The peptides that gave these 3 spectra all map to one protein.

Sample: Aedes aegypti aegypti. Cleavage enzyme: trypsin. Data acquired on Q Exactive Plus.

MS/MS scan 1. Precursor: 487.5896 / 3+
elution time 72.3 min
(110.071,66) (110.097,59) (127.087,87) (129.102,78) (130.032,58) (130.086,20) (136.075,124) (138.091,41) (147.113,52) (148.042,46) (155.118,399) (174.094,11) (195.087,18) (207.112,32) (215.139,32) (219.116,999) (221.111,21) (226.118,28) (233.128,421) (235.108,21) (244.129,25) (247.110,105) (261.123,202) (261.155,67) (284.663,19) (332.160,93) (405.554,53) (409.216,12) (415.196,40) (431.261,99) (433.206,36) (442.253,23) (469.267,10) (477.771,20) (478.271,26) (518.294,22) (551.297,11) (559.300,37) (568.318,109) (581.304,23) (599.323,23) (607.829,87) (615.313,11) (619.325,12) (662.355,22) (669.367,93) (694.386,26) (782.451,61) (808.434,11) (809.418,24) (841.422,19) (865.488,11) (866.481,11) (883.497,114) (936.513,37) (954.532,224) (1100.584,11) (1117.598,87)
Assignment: M[Oxidation]VPYATLTHGLNK
P(correct): 0.99
Other possibilities: n/a
Matched peaks: a2 (219.116), int(PY-CO) (233.128), y9 (954.532), int(PY) (261.123), imm. Y (136.075), y8 (883.497), y5 (568.318), b2 (247.110), y4 (431.261), int(PYA) (332.160), y6 (669.367), y10 (1117.598), y11²⁺ (607.829), y1-H2O (129.102), y2 (261.155), imm. H (110.071), y7 (782.451), y11³⁺ (405.554), y1 (147.113), y10²⁺ (559.300), int(PYAT) (433.206), int(TL) (215.139), int(YA-CO) (207.112), y2-NH3 (244.129), y8²⁺ (442.253), int(YA) (235.108), y9²⁺ (477.771), y1-NH3 (130.086), y5²⁺ (284.663), int(HG) (195.087), int(LTHG) (409.216), y5-NH3 (551.297), b6-CH4SO (615.313), y8-H2O (865.488)

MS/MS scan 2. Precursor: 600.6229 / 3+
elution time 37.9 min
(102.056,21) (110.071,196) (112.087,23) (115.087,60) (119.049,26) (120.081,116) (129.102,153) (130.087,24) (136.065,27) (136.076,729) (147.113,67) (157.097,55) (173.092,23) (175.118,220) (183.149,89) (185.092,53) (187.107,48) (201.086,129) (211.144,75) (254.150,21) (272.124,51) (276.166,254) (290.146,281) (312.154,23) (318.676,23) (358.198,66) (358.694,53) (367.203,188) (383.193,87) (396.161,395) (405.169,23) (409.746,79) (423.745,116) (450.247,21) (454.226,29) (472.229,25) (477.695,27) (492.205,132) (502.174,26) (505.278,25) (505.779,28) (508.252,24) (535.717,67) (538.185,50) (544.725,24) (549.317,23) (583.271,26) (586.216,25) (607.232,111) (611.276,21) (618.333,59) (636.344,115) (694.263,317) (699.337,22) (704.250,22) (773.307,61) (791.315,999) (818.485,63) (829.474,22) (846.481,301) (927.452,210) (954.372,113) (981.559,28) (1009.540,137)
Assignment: KPSHVSPLYPSDSDDR
P(correct): 0.99
Other possibilities: n/a
Matched peaks: y7 (791.315), imm. Y (136.076), y7²⁺ (396.161), y6 (694.263), b8 (846.481), y2 (290.146), y1 (175.118), imm. H (110.071), b7²⁺ (367.203), b9 (1009.540), y4 (492.205), b8²⁺ (423.745), b6 (636.344), y8 (954.372), y5 (607.232), int(PL-CO) (183.149), int(PL) (211.144), b7-H2O²⁺ (358.198), a8 (818.485), y7-H2O (773.307), b6-H2O (618.333), b3²⁺ (157.097), int(PS) (185.092), b7-NH3²⁺ (358.694), int(VS) (187.107), b9²⁺ 13C (505.779), y8²⁺ (477.695), int(PSDSD) (502.174), b9²⁺ (505.278), int(PSHVS) (508.252), b5 (549.317), b6²⁺ (318.676), imm. R-NH3 (112.087), y3 (405.169), b4 (450.247)

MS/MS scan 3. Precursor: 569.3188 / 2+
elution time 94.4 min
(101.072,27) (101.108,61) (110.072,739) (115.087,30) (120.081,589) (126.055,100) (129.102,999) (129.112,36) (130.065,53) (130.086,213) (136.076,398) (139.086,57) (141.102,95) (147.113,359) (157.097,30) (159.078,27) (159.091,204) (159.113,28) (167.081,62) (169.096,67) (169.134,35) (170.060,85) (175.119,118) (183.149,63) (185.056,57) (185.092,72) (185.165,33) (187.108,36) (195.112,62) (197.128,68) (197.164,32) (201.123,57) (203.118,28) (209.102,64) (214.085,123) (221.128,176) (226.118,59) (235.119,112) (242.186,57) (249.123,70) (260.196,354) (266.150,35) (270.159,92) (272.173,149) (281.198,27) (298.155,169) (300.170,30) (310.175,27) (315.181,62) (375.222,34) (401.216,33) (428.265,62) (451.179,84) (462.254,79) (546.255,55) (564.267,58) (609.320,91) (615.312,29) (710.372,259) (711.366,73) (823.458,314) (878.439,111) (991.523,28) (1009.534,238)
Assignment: KWITFSDLK
P(correct): 0.99
Other possibilities: n/a
Matched peaks: y1-H2O (129.102), imm. F (120.081), y1 (147.113), y2 (260.196), y7 (823.458), y6 (710.372), y8 (1009.534), y1-NH3 (130.086), imm. W (159.091), b2-NH3 (298.155), b7 (878.439), y5 (609.320), int(TFSD) (451.179), y4 (462.254), b2 (315.181), b3 (428.265), a1 (101.108), y2-H2O (242.186), y3 (375.222), int(WIT) (401.216), b8 (991.523)

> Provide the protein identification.
AAEL003110-PA (AaeL_AAEL003110, Q17GD7).

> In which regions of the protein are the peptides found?
KWITFSDLK (317-325), KPSHVSPLYPSDSDDR (673-688), MVPYATLTHGLNK (761-773).

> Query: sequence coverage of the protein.
The sequence coverage is 38 of 919 residues, equal to 4%.